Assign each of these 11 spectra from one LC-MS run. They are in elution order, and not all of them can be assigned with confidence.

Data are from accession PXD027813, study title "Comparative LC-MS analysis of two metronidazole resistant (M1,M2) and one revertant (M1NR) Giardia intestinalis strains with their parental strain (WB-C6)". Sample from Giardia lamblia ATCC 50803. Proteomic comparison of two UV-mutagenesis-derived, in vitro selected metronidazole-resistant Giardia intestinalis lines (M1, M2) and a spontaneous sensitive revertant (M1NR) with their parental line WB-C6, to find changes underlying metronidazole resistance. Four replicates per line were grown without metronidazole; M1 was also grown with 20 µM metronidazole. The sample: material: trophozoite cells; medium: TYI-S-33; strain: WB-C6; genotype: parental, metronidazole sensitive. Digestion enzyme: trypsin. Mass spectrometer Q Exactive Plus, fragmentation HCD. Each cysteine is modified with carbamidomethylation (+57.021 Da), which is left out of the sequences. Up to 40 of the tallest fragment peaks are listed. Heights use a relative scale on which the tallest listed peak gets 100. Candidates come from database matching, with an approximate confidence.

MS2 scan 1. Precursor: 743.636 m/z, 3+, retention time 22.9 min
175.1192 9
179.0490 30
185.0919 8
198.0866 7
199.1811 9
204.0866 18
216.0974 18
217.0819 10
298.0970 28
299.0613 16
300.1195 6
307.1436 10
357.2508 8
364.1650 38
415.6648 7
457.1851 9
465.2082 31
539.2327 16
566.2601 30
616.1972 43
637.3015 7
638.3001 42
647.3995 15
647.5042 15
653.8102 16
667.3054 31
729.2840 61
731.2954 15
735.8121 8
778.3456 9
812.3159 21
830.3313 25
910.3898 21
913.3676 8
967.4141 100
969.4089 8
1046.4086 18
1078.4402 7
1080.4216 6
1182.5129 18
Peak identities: {"967.41": "y9+", "729.28": "b6+", "616.20": "b5+", "364.17": "y3+", "465.21": "y4+", "667.31": "y6+", "566.26": "y5+", "298.10": "b2+", "830.33": "b7+", "910.39": "y8+", "812.32": "b7-H2O+", "1046.41": "b9+", "216.10": "int(SQ)", "1182.51": "y11+", "539.23": "y10-H2O++", "307.14": "y2+", "217.08": "int(TD)", "457.19": "b8-H2O++", "778.35": "y7-NH3+", "913.37": "b8-H2O+", "1078.44": "y10-NH3+", "415.66": "b7++", "198.09": "int(SQ-H2O)"}
Putative peptide: CHSCALTTDSQGDQTTTGCK with an M+1 precursor (confident)
Mods: only the fixed ones; Intensity explained: 70%; Neutral mass: 2227.886 Da (M+1 peak)

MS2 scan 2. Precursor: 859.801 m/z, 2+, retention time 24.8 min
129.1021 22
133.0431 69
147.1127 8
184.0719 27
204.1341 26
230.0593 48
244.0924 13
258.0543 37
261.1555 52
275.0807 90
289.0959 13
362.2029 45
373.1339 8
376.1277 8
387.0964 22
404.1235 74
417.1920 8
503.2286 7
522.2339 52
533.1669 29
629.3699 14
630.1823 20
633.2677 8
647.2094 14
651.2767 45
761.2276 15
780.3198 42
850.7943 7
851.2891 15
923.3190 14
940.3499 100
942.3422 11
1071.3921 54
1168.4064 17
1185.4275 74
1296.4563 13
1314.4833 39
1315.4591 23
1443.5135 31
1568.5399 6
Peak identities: {"940.35": "y8+", "275.08": "b2+", "1185.43": "y10+", "404.12": "b3+", "133.04": "a1+", "1071.39": "y9+", "261.16": "y3+", "522.23": "y5+", "362.20": "y4+", "651.28": "y6+", "780.32": "y7+", "1314.48": "y11+", "258.05": "b2-NH3+", "1443.51": "y12+", "533.17": "b4+", "204.13": "y2+", "129.10": "y1-H2O+", "387.10": "b3-NH3+", "630.18": "b5-NH3+", "1168.41": "y10-NH3+", "851.29": "precursor-NH3++ M+1", "761.23": "b6-NH3+", "647.21": "b5+", "923.32": "y8-NH3+", "244.09": "int(NE)", "1296.46": "y11-H2O+", "373.13": "int(NEE)", "376.13": "a3+", "147.11": "y1+", "633.27": "y6-H2O+", "850.79": "precursor-NH3++"}
Putative peptide: CNEENMCEECTGGK with an M+1 precursor (confident)
Mods: only the fixed ones; Intensity explained: 87%; Neutral mass: 1717.587 Da (M+1 peak)

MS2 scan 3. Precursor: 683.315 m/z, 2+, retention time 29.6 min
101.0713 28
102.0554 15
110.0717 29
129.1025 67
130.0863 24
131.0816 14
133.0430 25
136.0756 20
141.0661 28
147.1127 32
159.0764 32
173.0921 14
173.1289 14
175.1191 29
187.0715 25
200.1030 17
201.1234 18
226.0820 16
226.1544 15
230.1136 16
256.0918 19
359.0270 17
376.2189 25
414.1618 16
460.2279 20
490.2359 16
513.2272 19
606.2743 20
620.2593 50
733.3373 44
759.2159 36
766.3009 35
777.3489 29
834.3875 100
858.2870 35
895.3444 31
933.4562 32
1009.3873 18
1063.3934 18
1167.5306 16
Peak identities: {"834.39": "y8+", "620.26": "y6+", "733.34": "y7+", "159.08": "b2+", "933.46": "y9+", "175.12": "y1+", "141.07": "b2-H2O+", "133.04": "immonium C(cam)", "460.23": "y5+", "256.09": "b3-H2O+", "513.23": "b6-H2O+", "414.16": "b5-H2O+", "131.08": "a2+"}
Putative peptide: GTDGTVTICGGNGR with an M+1 precursor (confident)
Mods: only the fixed ones; Intensity explained: 40%; Neutral mass: 1364.615 Da (M+1 peak)

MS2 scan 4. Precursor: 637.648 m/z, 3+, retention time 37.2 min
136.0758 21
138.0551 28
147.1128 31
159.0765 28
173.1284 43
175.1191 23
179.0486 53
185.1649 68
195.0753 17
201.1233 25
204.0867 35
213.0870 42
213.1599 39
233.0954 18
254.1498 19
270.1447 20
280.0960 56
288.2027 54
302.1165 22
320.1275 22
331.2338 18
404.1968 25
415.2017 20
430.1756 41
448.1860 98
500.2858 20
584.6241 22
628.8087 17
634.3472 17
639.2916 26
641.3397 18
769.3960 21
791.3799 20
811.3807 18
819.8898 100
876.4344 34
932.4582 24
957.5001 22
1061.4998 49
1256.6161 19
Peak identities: {"819.89": "y15++", "876.43": "y16++", "147.11": "y1+", "159.08": "b2+", "584.62": "y16+++", "791.38": "b8+", "254.15": "b3-H2O+", "1256.62": "y11+", "811.38": "y15-NH3++", "331.23": "y3+", "628.81": "y11++", "634.35": "y6+"}
Putative peptide: ASLGSTHHEQDLSTDALK with an M+1 precursor (probable)
Mods: none; Intensity explained: 27%; Neutral mass: 1909.922 Da (M+1 peak)

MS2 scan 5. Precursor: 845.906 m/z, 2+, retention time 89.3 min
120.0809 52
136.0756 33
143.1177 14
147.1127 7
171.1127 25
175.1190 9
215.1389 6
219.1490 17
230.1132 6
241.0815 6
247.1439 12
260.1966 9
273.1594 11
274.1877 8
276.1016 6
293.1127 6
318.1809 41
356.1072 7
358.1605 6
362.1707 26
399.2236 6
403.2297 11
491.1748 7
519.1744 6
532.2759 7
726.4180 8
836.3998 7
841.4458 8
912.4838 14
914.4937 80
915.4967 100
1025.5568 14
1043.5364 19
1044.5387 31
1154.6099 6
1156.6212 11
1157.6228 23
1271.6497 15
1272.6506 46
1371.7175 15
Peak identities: {"120.08": "immonium F", "136.08": "immonium Y", "912.48": "y8+", "1025.56": "y9+", "260.20": "y2+", "726.42": "y6+", "841.45": "y7+", "836.40": "precursor-H2O++", "147.11": "y1+", "356.11": "b3-NH3+", "519.17": "b4-NH3+", "241.08": "b2-NH3+", "230.11": "a2+", "1154.61": "y10+"}
Putative peptide: QEDYELADGFYVLK with an M+1 precursor (confident)
Mods: none; Intensity explained: 25%; Neutral mass: 1689.797 Da (M+1 peak)

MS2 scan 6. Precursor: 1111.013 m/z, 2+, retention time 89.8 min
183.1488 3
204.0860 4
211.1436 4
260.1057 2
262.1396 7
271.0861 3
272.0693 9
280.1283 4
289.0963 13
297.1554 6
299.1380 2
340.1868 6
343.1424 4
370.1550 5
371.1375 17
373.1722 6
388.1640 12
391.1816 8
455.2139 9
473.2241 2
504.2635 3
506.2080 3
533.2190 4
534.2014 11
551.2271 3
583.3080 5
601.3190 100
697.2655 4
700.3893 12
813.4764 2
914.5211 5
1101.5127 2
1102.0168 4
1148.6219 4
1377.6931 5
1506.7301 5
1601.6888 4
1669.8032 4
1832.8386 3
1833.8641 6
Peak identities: {"601.32": "y5+", "371.14": "b3-NH3+", "289.10": "b2+", "388.16": "b3+", "700.39": "y6+", "534.20": "b4-NH3+", "272.07": "b2-NH3+", "455.21": "int(PLED)", "391.18": "y3+", "262.14": "y2+", "340.19": "int(PLE)", "373.17": "y3-H2O+", "583.31": "y5-H2O+", "370.16": "b3-H2O+", "1377.69": "y12+", "1506.73": "y13+", "914.52": "y8+", "697.27": "b5-NH3+", "1669.80": "y14+", "1148.62": "y10+", "1601.69": "b13-H2O+", "533.22": "b4-H2O+", "1102.02": "precursor-H2O++ M+1", "211.14": "int(PL)", "1832.84": "y15+", "551.23": "b4+", "271.09": "b2-H2O+", "183.15": "int(PL-CO)", "504.26": "y4+", "1101.51": "precursor-H2O++", "813.48": "y7+", "260.11": "int(CV)"}
Putative peptide: QCVYYENDSFTLVPLEDK with an M+1 precursor (confident)
Mods: only the fixed ones; Intensity explained: 90%; Neutral mass: 2220.011 Da (M+1 peak)

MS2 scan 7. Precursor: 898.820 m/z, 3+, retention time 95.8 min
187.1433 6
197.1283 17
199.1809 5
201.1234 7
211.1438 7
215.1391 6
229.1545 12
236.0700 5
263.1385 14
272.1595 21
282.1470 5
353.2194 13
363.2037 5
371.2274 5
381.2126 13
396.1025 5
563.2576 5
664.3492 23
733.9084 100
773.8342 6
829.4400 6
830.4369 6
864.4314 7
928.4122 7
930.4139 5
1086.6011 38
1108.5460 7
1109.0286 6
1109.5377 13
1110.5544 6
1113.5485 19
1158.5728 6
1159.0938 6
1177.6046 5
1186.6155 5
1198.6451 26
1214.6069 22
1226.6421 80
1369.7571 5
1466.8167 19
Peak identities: {"733.91": "y14++", "1226.64": "b11+", "1086.60": "y10+", "1198.65": "a11+", "1113.55": "b10+", "1466.82": "y14+", "197.13": "int(VP)", "381.21": "int(PPSV)", "211.14": "int(PL)", "215.14": "int(TL)", "187.14": "int(TL-CO)", "282.15": "int(PPS)", "1369.76": "y13+"}
Putative peptide: TTDTNDRVPLIPPSVPDSVLVDTLK with an M+2 precursor (possible)
Neutral mass: 2693.438 Da (M+2 peak)

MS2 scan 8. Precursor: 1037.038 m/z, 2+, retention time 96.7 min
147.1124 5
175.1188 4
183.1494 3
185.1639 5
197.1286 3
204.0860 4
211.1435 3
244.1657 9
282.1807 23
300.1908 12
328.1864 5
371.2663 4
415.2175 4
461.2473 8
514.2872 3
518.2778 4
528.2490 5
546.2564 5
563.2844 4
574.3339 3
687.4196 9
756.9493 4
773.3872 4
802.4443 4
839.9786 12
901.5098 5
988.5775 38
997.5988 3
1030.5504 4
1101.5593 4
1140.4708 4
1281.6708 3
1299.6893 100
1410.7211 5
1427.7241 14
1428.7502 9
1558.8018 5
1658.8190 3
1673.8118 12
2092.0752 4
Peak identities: {"1299.69": "y12+", "282.18": "b3-H2O+", "1673.81": "y15+", "300.19": "b3+", "687.42": "y6+", "461.25": "y4+", "328.19": "int(LVD)", "1410.72": "y13-NH3+", "901.51": "y8+", "1558.80": "y14+", "175.12": "y1+", "1030.55": "y9+", "415.22": "int(SLVD)", "802.44": "y7+", "773.39": "b7+", "1281.67": "y12-H2O+", "574.33": "y5+", "514.29": "b5+"}
Putative peptide: VSLVDMQPTAEVDLLSQAR with an M+1 precursor (confident)
Mods: none; Intensity explained: 59%; Neutral mass: 2072.061 Da (M+1 peak)

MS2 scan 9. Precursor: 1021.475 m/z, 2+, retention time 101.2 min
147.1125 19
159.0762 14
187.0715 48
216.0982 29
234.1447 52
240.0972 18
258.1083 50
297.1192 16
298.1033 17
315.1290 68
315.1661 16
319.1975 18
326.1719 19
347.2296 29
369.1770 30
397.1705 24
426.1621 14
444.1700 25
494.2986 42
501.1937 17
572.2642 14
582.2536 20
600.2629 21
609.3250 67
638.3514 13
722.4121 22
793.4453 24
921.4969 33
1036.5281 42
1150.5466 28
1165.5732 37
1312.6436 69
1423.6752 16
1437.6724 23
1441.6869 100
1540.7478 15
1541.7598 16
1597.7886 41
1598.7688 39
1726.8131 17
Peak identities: {"1441.69": "y12+", "1312.64": "y11+", "315.13": "b3+", "609.33": "y5+", "234.14": "y2+", "258.11": "int(EQ)", "187.07": "b2+", "494.30": "y4+", "1036.53": "y9+", "1597.79": "y14+", "1165.57": "y10+", "921.50": "y8+", "347.23": "y3+", "444.17": "b4+", "793.45": "y7+", "722.41": "y6+", "600.26": "b6+", "582.25": "b6-H2O+", "147.11": "y1+", "240.10": "int(EQ-H2O)", "298.10": "b3-NH3+", "501.19": "b5+", "1726.81": "y15+", "297.12": "b3-H2O+", "1541.76": "y13+ M+1", "1423.68": "y12-H2O+", "1540.75": "y13+", "572.26": "a6+", "426.16": "b4-H2O+", "159.08": "a2+"}
Putative peptide: GEQEGVEFEDQAIDFLSK with an M+1 precursor (confident)
Mods: none; Intensity explained: 80%; Neutral mass: 2040.935 Da (M+1 peak)

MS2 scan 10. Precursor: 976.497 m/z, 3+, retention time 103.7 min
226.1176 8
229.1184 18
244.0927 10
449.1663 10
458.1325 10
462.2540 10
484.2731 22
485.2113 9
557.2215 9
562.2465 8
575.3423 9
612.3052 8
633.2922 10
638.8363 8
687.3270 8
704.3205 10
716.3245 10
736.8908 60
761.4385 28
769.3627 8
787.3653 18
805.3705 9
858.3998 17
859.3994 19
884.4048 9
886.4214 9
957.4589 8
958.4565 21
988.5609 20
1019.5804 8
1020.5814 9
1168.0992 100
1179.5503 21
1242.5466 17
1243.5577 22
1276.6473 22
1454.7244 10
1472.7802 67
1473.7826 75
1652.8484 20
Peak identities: {"1473.78": "y13+ M+1", "1472.78": "y13+", "736.89": "y13++", "761.44": "y7+", "1276.65": "y11+", "1243.56": "b12+ M+1", "988.56": "y9+", "1242.55": "b12+", "1454.72": "b14+", "462.25": "y4+", "557.22": "int(PDTNE)", "575.34": "y5+", "638.84": "y11++"}
Putative peptide: GLVEATDPDTNELVPVCQNLSVLDLSK with an M+1 precursor (probable)
Mods: only the fixed ones; Intensity explained: 46%; Neutral mass: 2926.469 Da (M+1 peak)

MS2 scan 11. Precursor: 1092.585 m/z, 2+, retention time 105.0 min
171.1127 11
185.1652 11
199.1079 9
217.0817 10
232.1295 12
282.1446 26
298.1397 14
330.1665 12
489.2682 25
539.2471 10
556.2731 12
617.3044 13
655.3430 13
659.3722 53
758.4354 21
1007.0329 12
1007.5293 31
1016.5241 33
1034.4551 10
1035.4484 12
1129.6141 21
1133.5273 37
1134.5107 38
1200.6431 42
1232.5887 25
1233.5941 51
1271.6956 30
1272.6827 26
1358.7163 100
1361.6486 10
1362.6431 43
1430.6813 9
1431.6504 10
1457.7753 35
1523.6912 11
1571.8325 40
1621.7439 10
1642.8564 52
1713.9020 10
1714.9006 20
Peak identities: {"1358.72": "y14+", "659.37": "y7+", "1642.86": "y17+", "1200.64": "y12+", "1571.83": "y16+", "1457.78": "y15+", "1016.52": "y10+", "1007.53": "y21++ M+1", "1271.70": "y13+", "489.27": "y5+", "758.44": "y8+", "1129.61": "y11+", "1714.90": "y18+ M+1", "1007.03": "y21++", "556.27": "int(PTTAAN)", "171.11": "b2+", "1713.90": "y18+", "199.11": "int(PT)"}
Putative peptide: GLPTTAANVSAALEEVGLGGVEK with an M+1 precursor (confident)
Mods: none; Intensity explained: 58%; Neutral mass: 2183.155 Da (M+1 peak)